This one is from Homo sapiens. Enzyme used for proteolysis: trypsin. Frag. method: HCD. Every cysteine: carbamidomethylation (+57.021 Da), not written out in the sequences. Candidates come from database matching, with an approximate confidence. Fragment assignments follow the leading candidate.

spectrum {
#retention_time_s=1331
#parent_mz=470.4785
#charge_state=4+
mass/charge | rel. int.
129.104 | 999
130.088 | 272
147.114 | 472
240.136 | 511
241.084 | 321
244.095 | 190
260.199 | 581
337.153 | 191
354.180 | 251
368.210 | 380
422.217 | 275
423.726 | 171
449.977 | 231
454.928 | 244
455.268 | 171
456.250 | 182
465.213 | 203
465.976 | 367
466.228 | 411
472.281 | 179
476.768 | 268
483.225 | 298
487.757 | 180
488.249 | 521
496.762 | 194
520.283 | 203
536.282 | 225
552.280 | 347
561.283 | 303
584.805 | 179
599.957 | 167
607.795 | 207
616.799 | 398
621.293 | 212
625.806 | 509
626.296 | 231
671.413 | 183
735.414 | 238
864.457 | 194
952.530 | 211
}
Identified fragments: [(147.114, "y1"), (260.199, "y2"), (536.282, "y4"), (735.414, "y6"), (368.210, "y6^2"), (864.457, "y7"), (496.762, "y8^2"), (561.283, "y9^2"), (625.806, "y10^2"), (129.104, "y1-18"), (130.088, "y1-17"), (472.281, "y4-64"), (671.413, "y6-64"), (423.726, "y7-18^2"), (487.757, "y8-18^2"), (488.249, "y8-17^2"), (552.280, "y9-18^2"), (616.799, "y10-18^2"), (240.136, "b2-17"), (354.180, "b3-17"), (483.225, "b4-17"), (465.976, "precursor-18^4"), (244.095, "internal NE"), (466.228, "precursor-18^4 M+1")]
Candidate: QKNEEEEQEAKM[Oxidation]ELK
Probability: 0.99
Other contenders: -
Mass error: +9.2 ppm
Share of listed intensity explained: 71%
Protein's organism: Homo sapiens
Measured neutral mass: 1877.885 Da